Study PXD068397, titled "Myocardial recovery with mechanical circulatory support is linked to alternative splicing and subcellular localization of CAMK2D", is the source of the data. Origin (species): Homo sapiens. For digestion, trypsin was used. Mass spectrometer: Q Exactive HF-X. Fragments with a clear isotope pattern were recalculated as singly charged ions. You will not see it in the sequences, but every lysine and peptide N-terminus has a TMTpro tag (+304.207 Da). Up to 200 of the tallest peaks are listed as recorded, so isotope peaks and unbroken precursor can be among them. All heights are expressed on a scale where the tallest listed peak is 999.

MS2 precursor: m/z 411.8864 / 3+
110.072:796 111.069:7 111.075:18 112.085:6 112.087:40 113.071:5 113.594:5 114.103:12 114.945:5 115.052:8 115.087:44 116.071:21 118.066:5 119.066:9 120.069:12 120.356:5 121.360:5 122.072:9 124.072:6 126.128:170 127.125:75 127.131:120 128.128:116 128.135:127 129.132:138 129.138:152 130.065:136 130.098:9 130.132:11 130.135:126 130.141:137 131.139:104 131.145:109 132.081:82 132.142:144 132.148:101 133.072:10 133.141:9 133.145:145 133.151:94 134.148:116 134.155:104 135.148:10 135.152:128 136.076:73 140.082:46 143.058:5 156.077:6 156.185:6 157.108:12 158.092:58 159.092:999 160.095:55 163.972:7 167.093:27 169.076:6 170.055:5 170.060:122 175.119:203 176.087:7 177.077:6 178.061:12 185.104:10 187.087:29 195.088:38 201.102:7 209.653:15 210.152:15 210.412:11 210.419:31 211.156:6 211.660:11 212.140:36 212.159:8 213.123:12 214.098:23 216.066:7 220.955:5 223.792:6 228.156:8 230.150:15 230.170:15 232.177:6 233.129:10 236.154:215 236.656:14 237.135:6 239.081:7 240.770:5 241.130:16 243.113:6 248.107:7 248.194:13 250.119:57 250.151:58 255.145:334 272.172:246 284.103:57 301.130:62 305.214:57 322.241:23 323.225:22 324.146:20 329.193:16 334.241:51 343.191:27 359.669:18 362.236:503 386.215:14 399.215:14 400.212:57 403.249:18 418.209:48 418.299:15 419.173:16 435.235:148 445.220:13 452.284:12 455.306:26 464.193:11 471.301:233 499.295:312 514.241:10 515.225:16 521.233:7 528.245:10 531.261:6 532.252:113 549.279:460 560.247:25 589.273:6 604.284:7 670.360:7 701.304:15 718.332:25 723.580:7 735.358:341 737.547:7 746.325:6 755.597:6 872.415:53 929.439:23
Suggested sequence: GHWNYPR
Probability correct: 0.99
Competing matches: nothing close
Modified residues: only the fixed ones | Calculated mass: 1232.6375 Da | Precursor error: -0.1 ppm | Matched intensity: 82% | Cleavages seen: 6 of 6 | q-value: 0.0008 | Protein's organism: Homo sapiens | Neutral mass: 1232.637 Da
Interpreted peaks: 110.072 = H immonium, 111.075 = H immonium 13C, 112.087 = R-NH3 immonium, 126.128 = tag reporter, 127.125 = tag reporter, 127.131 = tag reporter, 128.128 = tag reporter, 128.135 = tag reporter, 129.132 = tag reporter, 129.138 = tag reporter, 130.132 = tag reporter, 130.135 = tag reporter, 130.141 = tag reporter, 131.139 = tag reporter, 131.145 = tag reporter, 132.142 = tag reporter, 132.148 = tag reporter, 133.141 = tag reporter, 133.145 = tag reporter, 133.151 = tag reporter, 134.148 = tag reporter, 134.155 = tag reporter, 135.148 = tag reporter, 135.152 = tag reporter, 136.076 = Y immonium, 157.108 = y1-H2O, 158.092 = y1-NH3, 159.092 = W immonium, 160.095 = W immonium 13C, 175.119 = y1, 250.151 = b2++, 255.145 = y2-NH3, 272.172 = y2, 301.130 = internal WN, 305.214 = whole tag, 324.146 = internal HW, 334.241 = a1, 343.191 = b3++, 359.669 = y5-NH3++, 362.236 = b1, 400.212 = b4++, 418.209 = y3-NH3, 435.235 = y3, 464.193 = internal WNY, 471.301 = a2, 499.295 = b2, 532.252 = y4-NH3, 549.279 = y4, 718.332 = y5-NH3, 735.358 = y5, 872.415 = y6